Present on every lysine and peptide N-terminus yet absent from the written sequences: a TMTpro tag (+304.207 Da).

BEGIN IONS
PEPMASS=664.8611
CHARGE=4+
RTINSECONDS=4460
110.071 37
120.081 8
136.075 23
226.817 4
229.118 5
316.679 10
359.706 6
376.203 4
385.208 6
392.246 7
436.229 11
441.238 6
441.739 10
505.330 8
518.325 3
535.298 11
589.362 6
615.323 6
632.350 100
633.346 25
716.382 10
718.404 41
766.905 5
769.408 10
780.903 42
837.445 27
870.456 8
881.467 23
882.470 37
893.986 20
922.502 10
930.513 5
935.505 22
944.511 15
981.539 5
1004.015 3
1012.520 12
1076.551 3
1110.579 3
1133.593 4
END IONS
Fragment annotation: 436.229 y3, 535.298 y4, 632.350 y5, 316.679 y5 2+, 769.408 y6, 385.208 y6 2+, 870.456 y7, 1012.520 y17 2+, 1076.551 y18 2+, 392.246 b1, 505.330 b2, 716.382 b10 2+, 780.903 b11 2+, 837.445 b12 2+, 893.986 b13 2+, 944.511 b14 2+, 615.323 y5-NH3, 1004.015 y17-NH3 2+, 935.505 b14-H2O 2+, 110.071 immonium H, 120.081 immonium F
Proposed sequence: SIQPAMLRDDEILTHPVFNR, 99%
Precursor error: +1.0 ppm | Matched intensity: 63% | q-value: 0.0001 | Measured neutral mass: 2655.415 Da | Order taken from the database: P4-D10, F18-R20

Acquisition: The digestion used trypsin. The mass spectrometer used for acquisition was Orbitrap Fusion Lumos.